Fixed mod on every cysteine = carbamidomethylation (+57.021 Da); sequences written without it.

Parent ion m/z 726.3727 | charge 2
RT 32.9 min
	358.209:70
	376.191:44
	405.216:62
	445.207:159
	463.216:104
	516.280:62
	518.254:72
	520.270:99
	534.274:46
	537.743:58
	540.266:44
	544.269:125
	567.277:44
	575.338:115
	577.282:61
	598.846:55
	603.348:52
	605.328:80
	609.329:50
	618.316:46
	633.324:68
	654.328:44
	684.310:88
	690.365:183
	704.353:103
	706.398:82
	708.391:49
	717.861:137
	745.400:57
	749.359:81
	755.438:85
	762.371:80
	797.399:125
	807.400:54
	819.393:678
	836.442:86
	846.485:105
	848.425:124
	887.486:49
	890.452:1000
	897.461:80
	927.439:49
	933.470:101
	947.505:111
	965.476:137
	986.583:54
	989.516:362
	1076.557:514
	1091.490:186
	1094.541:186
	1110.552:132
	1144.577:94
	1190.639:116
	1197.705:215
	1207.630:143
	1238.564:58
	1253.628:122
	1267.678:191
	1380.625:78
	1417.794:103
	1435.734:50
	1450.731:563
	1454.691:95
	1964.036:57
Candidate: FDLSVAEIEAETK (confidence 0.99)
PTMs: none
Calculated monoisotopic mass: 1450.7191 Da
Precursor mass error: +8.1 ppm
Intensity explained: 34%
Backbone bonds with an ion: 6 of 12
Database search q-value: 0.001
Observed mass: 1450.731 Da
Peak assignments:
	358.209:70 ?
	376.191:44 b3
	405.216:62 ?
	445.207:159 b4-H2O
	463.216:104 b4
	516.280:62 ?
	518.254:72 ?
	520.270:99 ?
	534.274:46 ?
	537.743:58 ?
	540.266:44 ?
	544.269:125 b5-H2O
	567.277:44 ?
	575.338:115 ?
	577.282:61 y5
	598.846:55 ?
	603.348:52 ?
	605.328:80 a6
	609.329:50 ?
	618.316:46 ?
	633.324:68 b6
	654.328:44 ?
	684.310:88 ?
	690.365:183 y6
	704.353:103 ?
	706.398:82 ?
	708.391:49 ?
	717.861:137 parent-NH3²⁺
	745.400:57 ?
	749.359:81 ?
	755.438:85 ?
	762.371:80 b7
	797.399:125 ?
	807.400:54 ?
	819.393:678 ?
	836.442:86 ?
	846.485:105 ?
	848.425:124 ?
	887.486:49 ?
	890.452:1000 y8
	897.461:80 ?
	927.439:49 ?
	933.470:101 ?
	947.505:111 ?
	965.476:137 ?
	986.583:54 ?
	989.516:362 y9
	1076.557:514 y10
	1091.490:186 ?
	1094.541:186 ?
	1110.552:132 ?
	1144.577:94 ?
	1190.639:116 ?
	1197.705:215 ?
	1207.630:143 ?
	1238.564:58 ?
	1253.628:122 ?
	1267.678:191 ?
	1380.625:78 ?
	1417.794:103 ?
	1435.734:50 ?
	1450.731:563 ?
	1454.691:95 ?
	1964.036:57 ?

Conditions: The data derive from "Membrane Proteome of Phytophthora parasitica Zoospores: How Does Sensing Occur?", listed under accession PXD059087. The sample is from Phytophthora nicotianae. The study asks which membrane proteins of Phytophthora parasitica zoospores could mediate environmental sensing, and whether they are polarized between flagella and cell body. Flagella and cell bodies were separated by vortexing, enriched for membrane proteins, gel-fractionated into bands and analysed by label-free LC-MS/MS in four biological replicates per fraction. Conditions of this sample: material: zoospore flagella membrane fraction; time: zoospore stage; medium: V8 liquid medium, then 2% water agar for 7 days, zoospores released in water; extract: membrane-enriched (Mem-PER), SDS-PAGE gel band in-gel tryptic digest. The proteins had been digested by trypsin. What were the spectra measured on? timsTOF Pro.